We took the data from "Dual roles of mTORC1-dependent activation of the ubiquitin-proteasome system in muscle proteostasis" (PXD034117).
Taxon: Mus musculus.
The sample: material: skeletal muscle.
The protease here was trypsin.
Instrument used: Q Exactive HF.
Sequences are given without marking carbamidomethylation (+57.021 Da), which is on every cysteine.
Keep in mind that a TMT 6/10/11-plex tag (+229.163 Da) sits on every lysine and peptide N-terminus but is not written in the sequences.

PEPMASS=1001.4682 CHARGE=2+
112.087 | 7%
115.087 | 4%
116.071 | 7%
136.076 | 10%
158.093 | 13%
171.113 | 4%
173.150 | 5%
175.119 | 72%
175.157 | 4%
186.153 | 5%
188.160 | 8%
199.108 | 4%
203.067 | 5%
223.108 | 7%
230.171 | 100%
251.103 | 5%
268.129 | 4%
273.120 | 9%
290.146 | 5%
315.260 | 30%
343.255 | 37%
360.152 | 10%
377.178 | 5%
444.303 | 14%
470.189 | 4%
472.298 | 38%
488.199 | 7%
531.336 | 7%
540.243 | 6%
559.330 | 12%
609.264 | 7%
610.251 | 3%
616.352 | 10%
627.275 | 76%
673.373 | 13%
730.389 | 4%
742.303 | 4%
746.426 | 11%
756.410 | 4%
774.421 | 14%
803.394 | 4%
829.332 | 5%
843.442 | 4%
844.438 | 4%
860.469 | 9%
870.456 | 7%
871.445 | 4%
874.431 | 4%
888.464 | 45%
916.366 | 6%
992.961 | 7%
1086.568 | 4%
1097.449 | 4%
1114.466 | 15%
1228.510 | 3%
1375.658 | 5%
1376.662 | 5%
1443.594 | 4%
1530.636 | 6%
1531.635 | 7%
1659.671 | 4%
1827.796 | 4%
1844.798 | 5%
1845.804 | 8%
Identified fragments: 175.12 = y1, 290.15 = y2, 377.18 = y3, 540.24 = y4, 627.28 = y5, 742.30 = y6, 829.33 = y7, 916.37 = y8, 1114.47 = y10, 1228.51 = y11, 1443.59 = y14, 1530.64 = y15, 1659.67 = y16, 343.26 = b1, 472.30 = b2, 559.33 = b3, 616.35 = b4, 673.37 = b5, 774.42 = b6, 888.46 = b7, 1086.57 = b9, 1375.66 = b12, 1827.80 = b16, 158.09 = y1-NH3, 273.12 = y2-NH3, 360.15 = y3-NH3, 609.26 = y5-H2O, 610.25 = y5-NH3, 1097.45 = y10-NH3, 756.41 = b6-H2O, 870.46 = b7-H2O, 871.45 = b7-NH3, 315.26 = a1, 444.30 = a2, 531.34 = a3, 746.43 = a6, 860.47 = a7, 992.96 = precursor-NH3^2, 171.11 = internal-PT-CO, 199.11 = internal-PT, 203.07 = internal-SD, 223.11 = internal-SY-CO, 251.10 = internal-SY, 488.20 = internal-PTSSD, 112.09 = imm R-NH3, 136.08 = imm Y, 230.17 = cleaved tag, 1376.66 = b12 isotope, 1531.64 = y15 isotope
Putative peptide: LESGGTNPTSSDSYSDR
Certainty: very strong
Other candidates: none in contention
Elemental formula: C78[13C]4H129N22[15N]O35; Theoretical neutral mass: 2000.9126 Da; Mass error: +4.6 ppm; Matched intensity: 90%; Bonds covered: 15 of 16; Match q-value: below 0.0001; Protein match: Protein phosphatase 1 regulatory subunit 12B (Ppp1r12b, Q8BG95); Protein positions: 831-847